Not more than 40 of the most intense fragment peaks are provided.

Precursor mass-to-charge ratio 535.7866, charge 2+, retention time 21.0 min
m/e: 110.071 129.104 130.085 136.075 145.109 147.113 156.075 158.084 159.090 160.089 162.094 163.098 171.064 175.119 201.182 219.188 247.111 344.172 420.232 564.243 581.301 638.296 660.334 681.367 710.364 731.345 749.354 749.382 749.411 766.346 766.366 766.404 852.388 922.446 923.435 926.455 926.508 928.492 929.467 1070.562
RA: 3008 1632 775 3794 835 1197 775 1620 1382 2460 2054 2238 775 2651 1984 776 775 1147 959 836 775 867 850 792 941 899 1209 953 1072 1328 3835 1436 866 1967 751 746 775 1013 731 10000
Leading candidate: (+304.21)-GAGGYWR (confidence 95%)
Modified residues: an iTRAQ 8-plex tag on the N-terminus | Chemical formula: C42[13C]7H71N14[15N]O12 | Monoisotopic mass: 1069.5612 Da | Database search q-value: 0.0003 | Source protein: NAD-dependent protein deacylase sirtuin-5, mitochondrial (SIRT5, A0ABI7Y312) | Protein positions: 72-78 | Taxon: Felis catus | Observed mass: 1069.559 Da
Annotation:
175.119  y1
638.296  y5
710.364  b5
344.172  y2-NH3
1070.562  precursor
136.075  imm(Y)
159.090  imm(W)

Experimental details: The biological source of the sample is Felis catus. Sample conditions: time: 7 days post-infection. Digestion was done with trypsin. Measured on TripleTOF 5600.